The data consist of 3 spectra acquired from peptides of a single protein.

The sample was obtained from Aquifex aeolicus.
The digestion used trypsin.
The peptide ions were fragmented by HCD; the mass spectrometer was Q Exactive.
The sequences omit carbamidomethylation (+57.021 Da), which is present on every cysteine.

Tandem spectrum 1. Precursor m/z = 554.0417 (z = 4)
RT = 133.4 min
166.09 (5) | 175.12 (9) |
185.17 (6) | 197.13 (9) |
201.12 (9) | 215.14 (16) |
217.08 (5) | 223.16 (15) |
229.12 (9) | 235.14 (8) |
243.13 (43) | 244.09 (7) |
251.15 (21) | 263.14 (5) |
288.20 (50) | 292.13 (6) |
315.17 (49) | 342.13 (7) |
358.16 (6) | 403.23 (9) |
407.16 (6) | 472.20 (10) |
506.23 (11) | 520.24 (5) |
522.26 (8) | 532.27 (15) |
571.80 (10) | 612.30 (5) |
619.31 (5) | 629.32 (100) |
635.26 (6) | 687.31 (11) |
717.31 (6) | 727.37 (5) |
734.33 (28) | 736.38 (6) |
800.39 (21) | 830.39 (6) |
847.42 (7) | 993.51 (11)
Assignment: HISYGEIKDVLSELPEDIR
ID confidence: 99%
Peak identities: 175.12 is y1, 288.20 is y2, 403.23 is y3, 532.27 is y4, 629.32 is y5, 315.17 is y5^2+, 251.15 is b2, 687.31 is b6, 800.39 is b7, 522.26 is b9^2+, 571.80 is b10^2+, 736.38 is b13^2+, 612.30 is y5-NH3, 727.37 is b13-H2O^2+, 223.16 is a2, 201.12 is internal IS, 215.14 is internal EI-CO, 217.08 is internal SE, 229.12 is internal DI, 243.13 is internal EI, 342.13 is internal PED, 358.16 is internal EDI
Apparently also in the isolation window: VYNELDLEL, charge 2, m/z 554.28; its peaks: 263.14 is b2, 506.23 is b4, 619.31 is b5, 734.33 is b6, 847.42 is b7

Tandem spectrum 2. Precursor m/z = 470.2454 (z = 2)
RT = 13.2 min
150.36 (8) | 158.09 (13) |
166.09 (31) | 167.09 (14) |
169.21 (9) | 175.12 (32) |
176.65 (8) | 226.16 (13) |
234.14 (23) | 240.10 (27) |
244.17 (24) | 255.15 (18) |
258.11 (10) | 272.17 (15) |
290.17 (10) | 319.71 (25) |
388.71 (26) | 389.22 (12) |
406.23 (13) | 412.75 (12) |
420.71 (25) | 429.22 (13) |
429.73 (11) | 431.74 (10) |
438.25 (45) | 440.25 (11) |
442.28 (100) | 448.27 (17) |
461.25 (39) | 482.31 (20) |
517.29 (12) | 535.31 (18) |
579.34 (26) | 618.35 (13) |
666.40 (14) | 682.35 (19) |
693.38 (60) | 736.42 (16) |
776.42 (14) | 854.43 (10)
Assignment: VM(ox)NHPGLR
ID confidence: 99%
Peak identities: 175.12 is y1, 442.28 is y4, 579.34 is y5, 290.17 is y5^2+, 693.38 is y6, 420.71 is y7^2+, 158.09 is y1-NH3, 776.42 is y7-CH4SO, 388.71 is y7-CH4SO^2+, 438.25 is precursor-CH4SO^2+

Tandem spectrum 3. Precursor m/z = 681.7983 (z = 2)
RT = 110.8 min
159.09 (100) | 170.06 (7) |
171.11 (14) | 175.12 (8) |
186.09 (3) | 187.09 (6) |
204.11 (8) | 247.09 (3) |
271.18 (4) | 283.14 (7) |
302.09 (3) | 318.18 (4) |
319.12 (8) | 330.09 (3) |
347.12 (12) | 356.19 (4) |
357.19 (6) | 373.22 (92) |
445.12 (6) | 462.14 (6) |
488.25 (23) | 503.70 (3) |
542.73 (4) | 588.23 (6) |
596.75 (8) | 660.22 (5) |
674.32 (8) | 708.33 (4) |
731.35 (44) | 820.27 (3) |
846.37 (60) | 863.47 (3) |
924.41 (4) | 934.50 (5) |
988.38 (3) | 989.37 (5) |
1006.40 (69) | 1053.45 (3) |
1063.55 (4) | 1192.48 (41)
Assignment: AVWCDGWDPTR
ID confidence: 99%
Peak identities: 175.12 is y1, 373.22 is y3, 488.25 is y4, 674.32 is y5, 731.35 is y6, 846.37 is y7, 1006.40 is y8, 503.70 is y8^2+, 1192.48 is y9, 596.75 is y9^2+, 171.11 is b2, 357.19 is b3, 356.19 is y3-NH3, 988.38 is y8-H2O, 989.37 is y8-NH3, 588.23 is y9-NH3^2+, 319.12 is internal WC-CO, 347.12 is internal WC, 462.14 is internal WCD, 159.09 is immonium W

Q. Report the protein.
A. DUF2267 domain-containing protein (aq_888, O67038).

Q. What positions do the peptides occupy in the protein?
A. AVWCDGWDPTR (66-76), VMNHPGLR (92-99), HISYGEIKDVLSELPEDIR (124-142).

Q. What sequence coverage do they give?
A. 26% of the protein: 38 of 148 residues.